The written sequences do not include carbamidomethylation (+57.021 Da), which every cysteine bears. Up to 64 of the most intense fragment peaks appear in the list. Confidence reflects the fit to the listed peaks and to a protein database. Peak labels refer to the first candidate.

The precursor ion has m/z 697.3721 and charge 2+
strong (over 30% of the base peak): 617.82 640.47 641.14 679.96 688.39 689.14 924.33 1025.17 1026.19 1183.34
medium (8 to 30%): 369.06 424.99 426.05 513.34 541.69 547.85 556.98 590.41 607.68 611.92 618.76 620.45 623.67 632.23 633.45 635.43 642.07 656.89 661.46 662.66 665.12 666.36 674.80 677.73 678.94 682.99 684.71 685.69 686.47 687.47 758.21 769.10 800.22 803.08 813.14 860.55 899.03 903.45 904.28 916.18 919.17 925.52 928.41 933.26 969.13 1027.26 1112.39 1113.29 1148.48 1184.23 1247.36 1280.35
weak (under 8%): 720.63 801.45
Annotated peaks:
m/z 424.99: y3
m/z 758.21: y6
m/z 928.41: y8
m/z 1025.17: y9
m/z 1112.39: y10
m/z 1183.34: y11
m/z 1280.35: y12
m/z 641.14: y12²⁺
m/z 369.06: b4
m/z 969.13: b10
m/z 1247.36: b12
m/z 688.39: p-H2O²⁺
m/z 1026.19: y9 13C
m/z 1113.29: y10 13C
m/z 1184.23: y11 13C
Proposed sequence: IPASPGIYAVYDK
Estimated probability: 98%
Alternative assignments: none close
PTMs: none; Calculated mass: 1392.7289 Da; Precursor mass error: +0.5 ppm; Explained intensity: 39%; Cleavages seen: 8 of 12; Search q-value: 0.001; Order not shown by the fragments: G6-I7, Y8-V10, Y11-D12

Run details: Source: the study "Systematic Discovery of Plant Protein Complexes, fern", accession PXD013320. The sample was sourced from Ceratopteris richardii. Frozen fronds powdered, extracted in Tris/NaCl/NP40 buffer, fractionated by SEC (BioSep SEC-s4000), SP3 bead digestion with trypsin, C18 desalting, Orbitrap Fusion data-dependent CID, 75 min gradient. The sample: run type: fraction series; material: frond extract; extract: native extract, size exclusion chromatography. Proteins were digested with trypsin. Instrument of acquisition: Orbitrap Fusion. The fragment scans are low resolution (about ±0.5 m/z).